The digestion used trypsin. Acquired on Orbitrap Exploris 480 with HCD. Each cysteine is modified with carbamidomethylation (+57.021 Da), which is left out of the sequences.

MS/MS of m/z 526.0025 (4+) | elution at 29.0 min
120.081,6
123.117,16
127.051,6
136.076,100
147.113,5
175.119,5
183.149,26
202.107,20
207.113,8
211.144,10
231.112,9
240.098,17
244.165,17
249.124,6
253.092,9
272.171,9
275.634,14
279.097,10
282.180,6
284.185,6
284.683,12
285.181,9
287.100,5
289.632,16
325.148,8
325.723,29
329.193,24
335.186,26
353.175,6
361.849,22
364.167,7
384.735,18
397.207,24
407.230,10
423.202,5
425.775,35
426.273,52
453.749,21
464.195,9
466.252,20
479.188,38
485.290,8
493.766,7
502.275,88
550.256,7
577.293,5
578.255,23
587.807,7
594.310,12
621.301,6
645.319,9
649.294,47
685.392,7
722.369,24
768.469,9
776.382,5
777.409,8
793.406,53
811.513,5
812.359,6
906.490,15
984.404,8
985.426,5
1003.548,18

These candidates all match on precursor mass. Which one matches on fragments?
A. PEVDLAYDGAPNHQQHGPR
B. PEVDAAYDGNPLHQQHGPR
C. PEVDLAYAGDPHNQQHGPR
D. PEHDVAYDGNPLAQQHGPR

Answer: D (PEHDVAYDGNPLAQQHGPR).

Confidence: confident
Peak labels: {"136.076": "immonium Y", "175.119": "y1", "183.149": "int(PL-28)", "211.144": "int(PL)", "240.098": "b4^2", "253.092": "int(HD)", "272.171": "y2", "279.097": "int(YD)", "282.180": "int(PLA)", "287.100": "int(DGN)", "289.632": "b5^2", "325.148": "b6^2", "329.193": "y3", "335.186": "y9^3", "353.175": "y6-17^2", "397.207": "y7^2", "423.202": "int(HDVA)", "453.749": "y8^2", "464.195": "b8^2", "466.252": "y4", "479.188": "b4", "493.766": "y9-17^2", "502.275": "y9^2", "578.255": "b5", "587.807": "y11^2", "594.310": "y5", "621.301": "a6", "645.319": "y12^2", "649.294": "b6", "722.369": "y6", "776.382": "y7-17", "793.406": "y7", "812.359": "b7", "906.490": "y8", "984.404": "b9", "1003.548": "y9"}